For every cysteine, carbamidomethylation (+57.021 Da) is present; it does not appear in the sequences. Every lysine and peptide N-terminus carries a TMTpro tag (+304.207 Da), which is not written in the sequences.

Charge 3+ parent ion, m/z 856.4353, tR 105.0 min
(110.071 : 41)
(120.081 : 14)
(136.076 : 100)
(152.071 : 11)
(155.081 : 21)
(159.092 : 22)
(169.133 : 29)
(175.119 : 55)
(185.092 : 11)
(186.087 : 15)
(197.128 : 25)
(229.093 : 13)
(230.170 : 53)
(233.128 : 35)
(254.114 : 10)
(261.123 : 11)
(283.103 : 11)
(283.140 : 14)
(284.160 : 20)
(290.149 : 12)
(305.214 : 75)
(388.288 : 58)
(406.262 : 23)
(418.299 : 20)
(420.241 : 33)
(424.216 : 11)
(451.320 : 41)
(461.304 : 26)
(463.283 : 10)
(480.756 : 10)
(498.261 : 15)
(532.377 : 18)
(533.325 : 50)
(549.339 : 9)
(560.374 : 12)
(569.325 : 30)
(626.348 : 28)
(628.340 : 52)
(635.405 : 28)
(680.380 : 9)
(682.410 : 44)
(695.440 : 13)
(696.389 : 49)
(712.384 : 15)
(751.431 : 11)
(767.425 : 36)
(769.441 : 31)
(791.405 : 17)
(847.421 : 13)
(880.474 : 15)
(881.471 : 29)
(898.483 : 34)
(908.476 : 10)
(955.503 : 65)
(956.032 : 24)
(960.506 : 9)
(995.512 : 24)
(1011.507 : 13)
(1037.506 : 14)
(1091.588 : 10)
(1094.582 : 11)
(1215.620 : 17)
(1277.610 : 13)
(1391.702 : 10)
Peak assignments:
451.320	y1
418.299	b1
549.339	b2
680.380	b3
1037.506	b6
1091.588	y7-CH4SO
136.076	imm. Y
305.214	cleaved tag
Interpretation: LMMNNEYIVPM(ox)TEETK
How sure: 0.85
Mods: oxidation on M11
Elemental formula: C99[13C]14H185N21[15N]4O35S3
Theoretical neutral mass: 2566.2978 Da
Error: -5.3 ppm
Explained intensity: 17%
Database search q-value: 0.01
Protein: Ryanodine receptor 2 (RYR2, Q92736)
Residues: 1719-1734
Residues whose order the peaks leave open: N4-E6, Y7-T15

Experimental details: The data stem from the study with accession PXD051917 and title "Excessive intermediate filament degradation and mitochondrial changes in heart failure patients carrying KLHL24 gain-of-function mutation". Sample from Homo sapiens. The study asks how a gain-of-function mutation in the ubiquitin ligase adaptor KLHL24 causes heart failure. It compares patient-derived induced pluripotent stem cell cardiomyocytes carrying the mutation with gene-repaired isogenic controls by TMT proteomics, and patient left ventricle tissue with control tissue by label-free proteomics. Digestion was done with trypsin. For these measurements the instrument was Orbitrap Exploris 480 and fragmentation was done by HCD.